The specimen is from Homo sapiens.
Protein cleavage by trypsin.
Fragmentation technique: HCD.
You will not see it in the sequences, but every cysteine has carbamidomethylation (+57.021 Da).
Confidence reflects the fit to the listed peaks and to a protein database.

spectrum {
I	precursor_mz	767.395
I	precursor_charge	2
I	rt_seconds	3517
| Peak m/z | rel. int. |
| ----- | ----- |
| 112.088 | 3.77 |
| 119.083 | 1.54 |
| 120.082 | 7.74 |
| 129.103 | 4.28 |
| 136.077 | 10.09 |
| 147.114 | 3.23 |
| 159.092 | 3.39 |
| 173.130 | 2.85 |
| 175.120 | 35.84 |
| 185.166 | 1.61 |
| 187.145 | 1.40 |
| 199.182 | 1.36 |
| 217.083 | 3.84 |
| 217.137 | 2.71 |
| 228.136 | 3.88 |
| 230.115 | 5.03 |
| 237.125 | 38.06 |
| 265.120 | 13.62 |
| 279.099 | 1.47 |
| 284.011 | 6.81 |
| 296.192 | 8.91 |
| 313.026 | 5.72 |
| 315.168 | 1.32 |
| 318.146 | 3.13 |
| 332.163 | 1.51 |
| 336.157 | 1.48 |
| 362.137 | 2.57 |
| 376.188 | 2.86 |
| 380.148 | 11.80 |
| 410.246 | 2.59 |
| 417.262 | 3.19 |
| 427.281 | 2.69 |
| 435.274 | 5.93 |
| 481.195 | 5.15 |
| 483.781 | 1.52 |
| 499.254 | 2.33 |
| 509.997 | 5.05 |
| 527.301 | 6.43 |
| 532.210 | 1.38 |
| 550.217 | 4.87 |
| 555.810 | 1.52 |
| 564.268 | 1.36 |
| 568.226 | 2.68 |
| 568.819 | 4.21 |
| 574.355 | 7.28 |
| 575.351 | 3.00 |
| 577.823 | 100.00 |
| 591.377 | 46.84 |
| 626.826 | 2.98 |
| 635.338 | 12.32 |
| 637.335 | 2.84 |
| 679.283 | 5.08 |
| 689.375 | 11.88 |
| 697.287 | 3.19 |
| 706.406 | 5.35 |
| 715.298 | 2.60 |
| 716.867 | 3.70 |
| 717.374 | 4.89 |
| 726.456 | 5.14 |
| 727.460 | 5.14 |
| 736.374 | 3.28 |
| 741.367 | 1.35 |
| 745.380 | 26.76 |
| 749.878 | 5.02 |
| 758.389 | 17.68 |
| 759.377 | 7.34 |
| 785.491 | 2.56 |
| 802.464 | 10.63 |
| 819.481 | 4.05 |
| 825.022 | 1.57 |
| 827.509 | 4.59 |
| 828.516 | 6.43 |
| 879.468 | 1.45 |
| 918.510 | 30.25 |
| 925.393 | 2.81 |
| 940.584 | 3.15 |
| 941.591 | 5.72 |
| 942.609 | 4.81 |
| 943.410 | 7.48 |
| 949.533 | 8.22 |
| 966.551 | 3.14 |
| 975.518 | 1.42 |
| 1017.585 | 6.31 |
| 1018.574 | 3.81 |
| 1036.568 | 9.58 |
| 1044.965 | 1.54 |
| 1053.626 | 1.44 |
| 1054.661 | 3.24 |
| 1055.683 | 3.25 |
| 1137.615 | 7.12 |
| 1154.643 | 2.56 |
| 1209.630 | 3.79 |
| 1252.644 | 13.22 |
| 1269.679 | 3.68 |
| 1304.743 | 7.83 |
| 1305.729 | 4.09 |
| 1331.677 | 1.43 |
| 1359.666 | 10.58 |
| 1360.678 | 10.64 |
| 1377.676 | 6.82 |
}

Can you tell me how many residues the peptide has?
The peptide is 12 residues long.

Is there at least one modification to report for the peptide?
No reportable modification.

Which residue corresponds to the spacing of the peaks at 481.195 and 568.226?
The gap equals 87.031 and corresponds to serine (S), which has a residue mass of 87.032.

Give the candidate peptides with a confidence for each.
- TYDTSFLDFLRR (confidence 99%)

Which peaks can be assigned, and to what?
mz,ion
175.120,y1
591.377,y4
706.406,y5
819.481,y6
410.246,y6++
966.551,y7
483.781,y7++
527.301,y8++
1154.643,y9
577.823,y9++
1269.679,y10
635.338,y10++
716.867,y11++
265.120,b2
380.148,b3
481.195,b4
568.226,b5
715.298,b6
943.410,b8
1359.666,b11
427.281,y3-NH3
574.355,y4-NH3
689.375,y5-NH3
802.464,y6-NH3
949.533,y7-NH3
1036.568,y8-NH3
1137.615,y9-NH3
568.819,y9-H2O++
1252.644,y10-NH3
626.826,y10-NH3++
362.137,b3-H2O
550.217,b5-H2O
697.287,b6-H2O
925.393,b8-H2O
237.125,a2
1331.677,a11
758.389,precursor-H2O++
217.083,internal DT
279.099,internal YD
318.146,internal TSF-H2O
336.157,internal TSF
376.188,internal FLD
417.262,internal FLR
112.088,imm(R-NH3)
120.082,imm(F)
136.077,imm(Y)
717.374,y11++ iso1
1360.678,b11 iso1

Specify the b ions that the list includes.
b2, b3, b4, b5, b6, b8 and b11.

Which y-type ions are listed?
y1, y4, y5, y6, y7, y8, y9, y10 and y11.

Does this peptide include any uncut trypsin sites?
No cut occurred after R11, so the count is 1.